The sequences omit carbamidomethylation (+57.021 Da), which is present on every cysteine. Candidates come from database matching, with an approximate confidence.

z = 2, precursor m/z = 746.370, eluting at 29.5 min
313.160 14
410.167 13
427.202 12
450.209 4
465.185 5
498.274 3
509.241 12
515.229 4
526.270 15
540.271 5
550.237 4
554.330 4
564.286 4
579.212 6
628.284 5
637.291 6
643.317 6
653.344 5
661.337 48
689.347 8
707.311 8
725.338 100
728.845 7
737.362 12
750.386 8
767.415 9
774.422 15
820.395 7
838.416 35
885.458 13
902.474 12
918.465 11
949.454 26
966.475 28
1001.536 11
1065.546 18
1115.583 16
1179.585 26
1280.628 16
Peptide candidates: {"NPTNVQLPGM(ox)YNK": "favoured, 75%", "NPTNVQLP(ox)GMYNK": "outside chance, 20%"}
The site of the modification is ambiguous.
Observed mass: 1490.725 Da
Interpreted peaks (first sequence):
- b4-NH3+, 410.167
- internal PGM(ox)Y, 465.185
- b5-NH3+, 509.241
- b5+, 526.270
- y5+, 628.284
- b6-NH3+, 637.291
- y6-CH4SO+, 661.337
- y12++, 689.347
- y6+, 725.338
- p-H2O++, 737.362
- b7-NH3+, 750.386
- b7+, 767.415
- y7-CH4SO+, 774.422
- y7+, 838.416
- y8-CH4SO+, 902.474
- y8-NH3+, 949.454
- y8+, 966.475
- y9+, 1065.546
- y10-CH4SO+, 1115.583
- y10+, 1179.585
- y11+, 1280.628

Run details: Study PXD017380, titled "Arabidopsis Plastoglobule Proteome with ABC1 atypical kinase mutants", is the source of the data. Organism(s): Arabidopsis thaliana. Sample details: strain: Col-0; time: 2.5 weeks growth; medium: soil, 16 hour photoperiod. Digested with trypsin. Measurements were performed with Q Exactive as the instrument.